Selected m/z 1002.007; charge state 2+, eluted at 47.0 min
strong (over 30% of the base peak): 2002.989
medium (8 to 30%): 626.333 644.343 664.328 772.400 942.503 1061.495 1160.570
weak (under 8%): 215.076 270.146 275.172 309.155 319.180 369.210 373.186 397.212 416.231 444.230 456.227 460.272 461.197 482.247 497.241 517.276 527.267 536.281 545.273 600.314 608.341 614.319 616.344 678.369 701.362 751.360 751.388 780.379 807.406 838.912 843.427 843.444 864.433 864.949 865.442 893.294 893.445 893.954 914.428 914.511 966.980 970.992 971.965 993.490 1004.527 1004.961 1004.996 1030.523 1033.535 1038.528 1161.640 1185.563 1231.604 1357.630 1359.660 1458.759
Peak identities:
y3 +AGK	275.172
y6 +PEY	664.328
y7 +S	751.360
y8 +Y	914.428
y9 +F	1061.495
y10 +V	1160.570
y11 +A	1231.604
y13 +GA	1359.660
y15++ +TV	780.379
y17++ +PA	864.433
b4	373.186
b5 +A	444.230
b6 +T	545.273
b7 +V	644.343
b8 +G	701.362
b9 +A	772.400
b10 +A	843.444
b11 +V	942.503
y16-NH3++	807.406
b6-H2O	527.267
b7-H2O	626.333
a5	416.231
a6	517.276
a7	616.344
a11	914.511
prec-NH3++	993.490
prec	2002.989
internal PAT	270.146
internal VFYS	497.241
Best hit: AFGPATVGAAVFYSPEYAGK
Probability: 0.90
Monoisotopic mass: 2001.9836 Da; Matched intensity: 75%; Backbone bonds with an ion: 13 of 19; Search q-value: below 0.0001; Protein match: Porin (CCNA_02741, A0A0H3CBE4); Protein positions: 130-149; Species: Caulobacter vibrioides

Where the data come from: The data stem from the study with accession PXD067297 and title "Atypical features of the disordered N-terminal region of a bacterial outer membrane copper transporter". The analysed material came from Caulobacter vibrioides NA1000. Conditions of this sample: strain: NA1000; medium: PYE. Protein digestion was performed with trypsin. Instrument: timsTOF Pro.